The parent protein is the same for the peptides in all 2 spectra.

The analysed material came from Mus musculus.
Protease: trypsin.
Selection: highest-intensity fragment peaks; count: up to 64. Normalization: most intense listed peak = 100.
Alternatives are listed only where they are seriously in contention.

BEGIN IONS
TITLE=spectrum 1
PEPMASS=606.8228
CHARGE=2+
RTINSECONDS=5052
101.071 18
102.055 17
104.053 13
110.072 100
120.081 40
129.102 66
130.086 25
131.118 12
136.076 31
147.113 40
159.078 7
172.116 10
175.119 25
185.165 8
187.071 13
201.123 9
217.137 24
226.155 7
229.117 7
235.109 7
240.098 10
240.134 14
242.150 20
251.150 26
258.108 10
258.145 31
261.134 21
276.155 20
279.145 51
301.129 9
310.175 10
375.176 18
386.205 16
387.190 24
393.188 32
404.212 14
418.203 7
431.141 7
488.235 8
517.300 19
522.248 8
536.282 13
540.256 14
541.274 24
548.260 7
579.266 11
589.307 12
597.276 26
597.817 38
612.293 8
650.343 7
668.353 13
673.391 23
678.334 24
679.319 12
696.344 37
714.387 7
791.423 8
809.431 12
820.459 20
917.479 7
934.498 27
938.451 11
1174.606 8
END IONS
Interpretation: [+27.9949]-IHNFGVIQEK
Confidence: probable
Runners-up: n/a
Fragment assignments: 147.113 -> y_1 | 276.155 -> y_2 | 404.212 -> y_3 | 517.300 -> y_4 | 673.391 -> y_6 | 820.459 -> y_7 | 934.498 -> y_8 | 536.282 -> y_9++ | 279.145 -> b_2 | 393.188 -> b_3 | 540.256 -> b_4 | 597.276 -> b_5 | 696.344 -> b_6 | 809.431 -> b_7 | 129.102 -> y_1-H2O | 130.086 -> y_1-NH3 | 258.145 -> y_2-H2O | 386.205 -> y_3-H2O | 387.190 -> y_3-NH3 | 917.479 -> y_8-NH3 | 261.134 -> b_2-H2O | 375.176 -> b_3-H2O | 522.248 -> b_4-H2O | 579.266 -> b_5-H2O | 678.334 -> b_6-H2O | 679.319 -> b_6-NH3 | 791.423 -> b_7-H2O | 251.150 -> a_2 | 668.353 -> a_6 | 597.817 -> precursor-H2O++ | 240.098 -> internal QE-H2O | 242.150 -> internal IQ | 258.108 -> internal QE | 101.071 -> immonium Q | 102.055 -> immonium E | 110.072 -> immonium H | 120.081 -> immonium F

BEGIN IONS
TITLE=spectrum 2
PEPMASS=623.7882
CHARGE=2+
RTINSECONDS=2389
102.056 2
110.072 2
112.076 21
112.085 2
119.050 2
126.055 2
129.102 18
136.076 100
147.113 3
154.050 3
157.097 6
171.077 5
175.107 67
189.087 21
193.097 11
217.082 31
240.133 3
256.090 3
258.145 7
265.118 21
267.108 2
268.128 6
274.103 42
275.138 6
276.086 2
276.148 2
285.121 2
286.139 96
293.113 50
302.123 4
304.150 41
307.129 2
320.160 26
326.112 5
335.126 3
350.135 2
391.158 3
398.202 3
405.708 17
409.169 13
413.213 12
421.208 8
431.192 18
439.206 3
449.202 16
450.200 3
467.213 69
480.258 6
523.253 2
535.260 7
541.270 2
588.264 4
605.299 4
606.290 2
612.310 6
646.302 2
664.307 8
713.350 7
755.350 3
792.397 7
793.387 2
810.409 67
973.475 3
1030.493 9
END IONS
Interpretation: SEGYPTAQHEK
Confidence: confident
Runners-up: n/a
Fragment assignments: 147.113 -> y_1 | 413.213 -> y_3 | 541.270 -> y_4 | 612.310 -> y_5 | 713.350 -> y_6 | 810.409 -> y_7 | 405.708 -> y_7++ | 973.475 -> y_8 | 1030.493 -> y_9 | 217.082 -> b_2 | 274.103 -> b_3 | 129.102 -> y_1-H2O | 258.145 -> y_2-H2O | 792.397 -> y_7-H2O | 793.387 -> y_7-NH3 | 256.090 -> b_3-H2O | 189.087 -> a_2 | 350.135 -> internal EGY | 398.202 -> internal PTAQ | 535.260 -> internal PTAQH | 664.307 -> internal PTAQHE | 102.056 -> immonium E | 110.072 -> immonium H | 136.076 -> immonium Y

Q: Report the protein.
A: Very long-chain specific acyl-CoA dehydrogenase, mitochondrial (Acadvl, P50544).

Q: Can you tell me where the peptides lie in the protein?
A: IHNFGVIQEK (374-383), SEGYPTAQHEK (591-601).

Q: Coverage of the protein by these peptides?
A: 3% coverage, from 21 of 656 residues.